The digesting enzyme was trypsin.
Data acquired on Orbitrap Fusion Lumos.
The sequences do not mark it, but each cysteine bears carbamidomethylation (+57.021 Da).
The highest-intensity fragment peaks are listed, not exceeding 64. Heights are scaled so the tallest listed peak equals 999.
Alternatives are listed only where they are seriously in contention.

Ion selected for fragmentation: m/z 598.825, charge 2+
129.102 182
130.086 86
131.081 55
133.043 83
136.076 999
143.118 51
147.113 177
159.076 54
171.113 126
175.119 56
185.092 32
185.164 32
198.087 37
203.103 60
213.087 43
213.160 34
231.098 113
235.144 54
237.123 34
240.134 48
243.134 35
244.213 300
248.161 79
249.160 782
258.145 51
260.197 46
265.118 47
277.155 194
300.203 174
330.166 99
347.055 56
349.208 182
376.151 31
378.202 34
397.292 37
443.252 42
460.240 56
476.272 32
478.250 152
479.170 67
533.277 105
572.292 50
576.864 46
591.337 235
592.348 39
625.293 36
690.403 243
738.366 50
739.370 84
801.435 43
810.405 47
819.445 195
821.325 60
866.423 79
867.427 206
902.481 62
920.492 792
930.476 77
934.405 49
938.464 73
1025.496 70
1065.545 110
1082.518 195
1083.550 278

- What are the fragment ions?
  * 129.102 = y1-H2O+
* 130.086 = y1-NH3+
* 136.076 = imm(Y)
* 147.113 = y1+
* 185.092 = int(TT-H2O)
* 185.164 = int(VL-CO)
* 203.103 = int(TT)
* 213.087 = int(TE-H2O)
* 213.160 = int(VL)
* 231.098 = int(TE)
* 237.123 = int(YT-CO)
* 243.134 = int(LE)
* 248.161 = y2+
* 249.160 = a2+
* 265.118 = int(YT)
* 277.155 = b2+
* 330.166 = int(TEV)
* 349.208 = y3+
* 378.202 = b3+
* 443.252 = int(TEVL)
* 460.240 = y4-H2O+
* 478.250 = y4+
* 533.277 = y9-H2O++
* 591.337 = y5+
* 690.403 = y6+
* 801.435 = y7-H2O+
* 819.445 = y7+
* 902.481 = y8-H2O+
* 920.492 = y8+
* 1065.545 = y9-H2O+
* 1083.550 = y9+

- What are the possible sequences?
  IYTEVLETTK, probability 0.99
Further peaks fit a co-eluting peptide: IGSAGAFDESLK (2+, m/z 597.80): b2+ 171.113, b3+ 258.145, y2+ 260.197, y4+ 476.272, y6+ 738.366, y8+ 866.423